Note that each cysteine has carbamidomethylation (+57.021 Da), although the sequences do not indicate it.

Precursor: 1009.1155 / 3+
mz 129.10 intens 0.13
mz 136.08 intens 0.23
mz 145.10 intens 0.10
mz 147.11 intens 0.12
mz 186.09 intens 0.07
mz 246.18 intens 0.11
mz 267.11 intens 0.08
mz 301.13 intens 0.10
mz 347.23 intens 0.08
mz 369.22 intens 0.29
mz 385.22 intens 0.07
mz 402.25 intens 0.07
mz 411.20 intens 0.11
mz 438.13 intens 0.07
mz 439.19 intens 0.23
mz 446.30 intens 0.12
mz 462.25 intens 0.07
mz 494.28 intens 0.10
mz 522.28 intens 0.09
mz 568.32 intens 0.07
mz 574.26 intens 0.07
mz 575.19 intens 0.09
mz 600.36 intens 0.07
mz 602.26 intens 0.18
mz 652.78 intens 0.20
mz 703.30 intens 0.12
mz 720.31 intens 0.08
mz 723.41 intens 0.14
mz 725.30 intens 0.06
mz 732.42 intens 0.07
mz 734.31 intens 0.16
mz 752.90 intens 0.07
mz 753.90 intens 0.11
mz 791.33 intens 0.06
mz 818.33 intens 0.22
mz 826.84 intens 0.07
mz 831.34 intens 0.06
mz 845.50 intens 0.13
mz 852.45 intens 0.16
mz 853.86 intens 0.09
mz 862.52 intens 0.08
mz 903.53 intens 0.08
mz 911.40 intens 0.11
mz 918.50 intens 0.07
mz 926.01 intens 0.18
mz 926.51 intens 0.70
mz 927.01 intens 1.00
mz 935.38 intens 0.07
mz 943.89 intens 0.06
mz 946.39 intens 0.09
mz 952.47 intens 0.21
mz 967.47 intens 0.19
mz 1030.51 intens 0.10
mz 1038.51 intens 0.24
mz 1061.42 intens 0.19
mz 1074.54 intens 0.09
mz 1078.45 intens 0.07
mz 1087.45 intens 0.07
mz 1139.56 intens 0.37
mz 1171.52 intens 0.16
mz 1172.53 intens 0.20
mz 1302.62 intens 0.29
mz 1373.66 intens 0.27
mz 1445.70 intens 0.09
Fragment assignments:
- 1139.56: y10
- 1302.62: y11
- 1373.66: y12
- 1038.51: y9
- 439.19: b4
- 136.08: imm(Y)
- 818.33: b7
- 652.78: b11++
- 1061.42: b9
- 967.47: y8
- 602.26: b5
- 734.31: b12++
- 852.45: y7
- 723.41: y6
- 129.10: y1-H2O
- 147.11: y1
- 703.30: b6
- 446.30: y4
- 411.20: a4
- 246.18: y2
- 301.13: internal HY
- 145.10: a2
- 853.86: b15-NH3++
- 946.39: b8
- 267.11: internal EH
- 935.38: b16-NH3++
- 1078.45: b19-H2O++
- 826.84: b14++
- 186.09: internal NA
- 574.26: a5
- 1087.45: b19++
- 943.89: b16++
- 791.33: b13++
- 725.30: b12-H2O++
Top hit: TAEHYTDQDKDYNAAYTADEYNSLVK
Confidence: very strong
PTMs: none
Mass error: -0.5 ppm
Explained intensity: 51%
Residues whose order the peaks leave open: T1-H4, K10-D11, Y21-N22, S23-L24

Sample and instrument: The digestion used trypsin. Instrument = Orbitrap Fusion.